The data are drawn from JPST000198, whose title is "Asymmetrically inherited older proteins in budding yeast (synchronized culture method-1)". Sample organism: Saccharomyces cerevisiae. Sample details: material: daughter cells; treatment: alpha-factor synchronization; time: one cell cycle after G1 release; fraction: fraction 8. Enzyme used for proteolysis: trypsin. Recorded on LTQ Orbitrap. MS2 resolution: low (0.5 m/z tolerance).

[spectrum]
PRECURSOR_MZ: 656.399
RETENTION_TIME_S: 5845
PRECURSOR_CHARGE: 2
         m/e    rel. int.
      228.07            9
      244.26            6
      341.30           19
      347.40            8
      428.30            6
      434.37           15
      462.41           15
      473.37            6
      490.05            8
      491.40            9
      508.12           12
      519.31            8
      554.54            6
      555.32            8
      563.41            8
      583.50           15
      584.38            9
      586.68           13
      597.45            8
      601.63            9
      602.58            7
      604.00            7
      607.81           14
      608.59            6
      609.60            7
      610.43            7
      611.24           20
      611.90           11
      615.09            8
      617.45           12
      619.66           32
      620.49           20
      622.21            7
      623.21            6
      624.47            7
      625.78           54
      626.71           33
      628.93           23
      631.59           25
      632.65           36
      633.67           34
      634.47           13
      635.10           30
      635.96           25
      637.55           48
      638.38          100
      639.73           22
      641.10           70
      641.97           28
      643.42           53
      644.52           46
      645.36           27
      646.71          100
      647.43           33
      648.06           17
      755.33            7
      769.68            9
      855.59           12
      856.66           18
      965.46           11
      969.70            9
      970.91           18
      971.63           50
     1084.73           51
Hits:
1. NLIDSPILVSLK, good
Formula: C60H106N14O18 | Theoretical neutral mass: 1310.7810 Da | Backbone bonds with an ion: 5 of 11 | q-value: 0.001 | From protein: E3 ubiquitin-protein ligase TOM1 (TOM1, Q03280) | Residues: 533-544 | Protein's organism: Saccharomyces cerevisiae | Order not fixed by the main ion series: N1-L2, P6-V9, S10-K12
Ions assigned:
b2	228.07
b3	341.30
y3	347.40
b6-H2O	622.21
prec-H2O++	647.43
y7	769.68
y8	856.66
b9	965.46
y9	971.63
y10	1084.73